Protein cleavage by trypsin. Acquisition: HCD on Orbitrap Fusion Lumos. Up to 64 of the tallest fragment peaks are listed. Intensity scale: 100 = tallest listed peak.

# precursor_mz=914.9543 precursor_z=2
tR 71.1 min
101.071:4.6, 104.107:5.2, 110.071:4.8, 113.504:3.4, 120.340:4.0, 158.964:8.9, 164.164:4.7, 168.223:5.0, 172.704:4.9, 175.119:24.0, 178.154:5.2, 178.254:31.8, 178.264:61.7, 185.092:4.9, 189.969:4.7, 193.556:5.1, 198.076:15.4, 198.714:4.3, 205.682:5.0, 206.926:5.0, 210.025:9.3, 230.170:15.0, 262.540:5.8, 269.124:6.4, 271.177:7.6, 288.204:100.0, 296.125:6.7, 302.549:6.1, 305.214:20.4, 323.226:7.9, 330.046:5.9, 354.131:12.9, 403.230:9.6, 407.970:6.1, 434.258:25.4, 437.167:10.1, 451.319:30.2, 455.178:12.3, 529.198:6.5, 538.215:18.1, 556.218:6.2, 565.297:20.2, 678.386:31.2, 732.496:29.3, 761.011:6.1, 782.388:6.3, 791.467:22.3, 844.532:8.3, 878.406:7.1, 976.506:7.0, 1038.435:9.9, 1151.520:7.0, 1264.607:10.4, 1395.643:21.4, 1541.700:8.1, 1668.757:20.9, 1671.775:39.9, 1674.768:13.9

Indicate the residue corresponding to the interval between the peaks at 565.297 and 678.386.
Between the peaks lies a gap of 113.089, matching leucine or isoleucine (L/I), for which the residue mass is 113.084.

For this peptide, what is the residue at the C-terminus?
R, arginine.

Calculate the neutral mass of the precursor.
Multiplying (m/z − 1.00728) by 2 gives a neutral mass of 1827.894 Da.

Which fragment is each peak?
{"y1 +R": 175.119, "y2 +L": 288.204, "y3 +D": 403.230, "y7": 878.406, "y8 +C(+57.02)": 1038.435, "y9 +I": 1151.520, "y10 +L": 1264.607, "y11 +M": 1395.643, "b1 +(+304.21)-E": 434.258, "b2 +M": 565.297, "b3 +L": 678.386, "b4 +I": 791.467, "b10": 1541.700, "y2-NH3": 271.177, "whole tag": 305.214}

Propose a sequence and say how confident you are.
(+304.21)-EMLIC(+57.02)TNMEDLR (almost certain, 99%)

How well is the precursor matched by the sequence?
Theoretical m/z 914.9500; mass error +4.7 ppm.